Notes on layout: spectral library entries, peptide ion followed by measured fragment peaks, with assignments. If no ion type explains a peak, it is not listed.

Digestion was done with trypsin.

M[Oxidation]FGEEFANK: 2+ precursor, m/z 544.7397
(120.084,943) [imm(F)]
(121.085,175) [imm(F) M+1]
(129.105,547) [y1-H2O]
(130.089,282) [y1-NH3]
(147.115,406) [y1]
(261.159,139) [y2]
(267.115,390) [a2]
(315.168,481) [y3-NH3]
(332.195,1000) [y3]
(608.293,209) [y5]
(794.382,99) [y7]
(941.424,81) [y8]
How sure: 0.99

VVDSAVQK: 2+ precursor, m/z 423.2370
(171.149,244) [a2]
(199.146,198) [b2]
(258.147,58) [y2-NH3]
(373.174,65) [internal VDSA]
(374.238,36) [y3]
(445.279,68) [y4]
(532.310,146) [y5]
(629.328,29) [y6-H2O]
(630.314,45) [y6-NH3]
(647.339,1000) [y6]
(746.409,287) [y7]
How sure: 0.99